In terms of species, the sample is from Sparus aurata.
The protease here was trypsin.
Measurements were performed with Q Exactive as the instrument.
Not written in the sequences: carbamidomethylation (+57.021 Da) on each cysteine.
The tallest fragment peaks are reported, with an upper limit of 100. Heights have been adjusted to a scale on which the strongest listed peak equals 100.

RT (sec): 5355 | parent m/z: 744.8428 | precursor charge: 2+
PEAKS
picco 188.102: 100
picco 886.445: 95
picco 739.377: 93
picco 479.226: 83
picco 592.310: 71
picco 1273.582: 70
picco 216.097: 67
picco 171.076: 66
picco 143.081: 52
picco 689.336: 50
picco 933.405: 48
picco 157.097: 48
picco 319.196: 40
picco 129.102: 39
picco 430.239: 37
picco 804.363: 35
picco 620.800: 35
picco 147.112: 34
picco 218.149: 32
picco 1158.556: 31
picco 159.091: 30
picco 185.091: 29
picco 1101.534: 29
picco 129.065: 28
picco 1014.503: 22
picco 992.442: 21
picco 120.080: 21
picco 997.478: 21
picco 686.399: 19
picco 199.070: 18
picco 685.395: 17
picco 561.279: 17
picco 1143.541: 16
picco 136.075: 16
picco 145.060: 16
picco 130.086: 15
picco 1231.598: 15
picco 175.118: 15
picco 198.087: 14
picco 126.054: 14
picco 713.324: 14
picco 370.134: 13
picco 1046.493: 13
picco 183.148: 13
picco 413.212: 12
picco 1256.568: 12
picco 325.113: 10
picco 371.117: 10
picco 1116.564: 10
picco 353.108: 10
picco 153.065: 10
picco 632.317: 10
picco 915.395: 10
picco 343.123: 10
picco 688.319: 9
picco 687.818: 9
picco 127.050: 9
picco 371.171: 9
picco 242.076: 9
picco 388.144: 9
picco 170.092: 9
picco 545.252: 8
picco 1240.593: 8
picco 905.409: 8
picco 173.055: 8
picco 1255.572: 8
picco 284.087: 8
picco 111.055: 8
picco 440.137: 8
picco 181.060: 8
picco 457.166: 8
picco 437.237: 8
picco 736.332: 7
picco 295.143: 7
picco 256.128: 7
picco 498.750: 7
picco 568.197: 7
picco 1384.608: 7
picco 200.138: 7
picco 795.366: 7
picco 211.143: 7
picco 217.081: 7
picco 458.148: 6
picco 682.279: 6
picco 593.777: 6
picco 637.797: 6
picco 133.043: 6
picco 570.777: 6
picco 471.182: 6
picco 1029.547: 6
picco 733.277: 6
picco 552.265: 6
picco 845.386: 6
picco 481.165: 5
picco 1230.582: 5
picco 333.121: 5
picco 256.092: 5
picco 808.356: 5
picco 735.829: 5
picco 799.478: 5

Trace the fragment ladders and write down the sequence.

In neutral form, the 2+ precursor at m/z 744.8428 has a mass of 1487.671 Da.

y ions, from the C-terminus, starting at water plus a proton (19.018):
y1 147.112: +128.094 = K
y2 218.149: +71.037 = A
y3 319.196: +101.047 = T
y4 479.226: +160.030 = C(+57.02)
y5 592.310: +113.084 = L/I
y6 739.377: +147.067 = F
y7 886.445: +147.068 = F
y8 1014.503: +128.058 = Q
y9 1101.534: +87.031 = S
y10 1158.556: +57.022 = G
y11 1273.582: +115.026 = possibly D
From the last y ion to the whole peptide (MH+): 215.10 = a gap that could be N + T, or Q + S

The b-ion series, read from the N-terminus, with a start of 1.007 (one proton):
b2 216.097: +215.090 = a gap that could be N + T, or Q + S
b4 388.144: +172.047 = a gap that could be D + G

That gives [215.090 Da][115.026 Da]GSQFFLCTAK; these steps do not settle the rest. Each L may be isoleucine.

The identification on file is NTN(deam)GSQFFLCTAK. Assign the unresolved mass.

215.090 Da is NT, whose residues add up to 215.091.
115.026 Da is N(deam), whose residues add up to 115.027.
Peptide mass: 1487.671 Da (calculated).

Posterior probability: 0.99
Interpreted peaks:
120.080	imm F
127.050	int(GS-H2O)
129.102	y1-H2O
130.086	y1-NH3
133.043	imm C(cam)
145.060	int(GS)
147.112	y1
173.055	int(N(deam)G)
188.102	a2
198.087	b2-H2O
199.070	b2-NH3
200.138	y2-H2O
216.097	b2
217.081	int(TN(deam))
218.149	y2
295.143	int(FF)
319.196	y3
333.121	int(CTA)
370.134	b4-H2O
371.117	b4-NH3
388.144	b4
457.166	b5-H2O
458.148	b5-NH3
479.226	y4
498.750	y8-H2O++
570.777	y10-H2O++
592.310	y5
687.818	y12++
688.319	y12++ 13C
733.277	b7-NH3
735.829	prec-H2O++
736.332	prec-NH3++
739.377	y6
886.445	y7
992.442	b9-H2O
997.478	y8-NH3
1014.503	y8
1101.534	y9
1158.556	y10
1255.572	y11-H2O
1256.568	y11-H2O 13C
1273.582	y11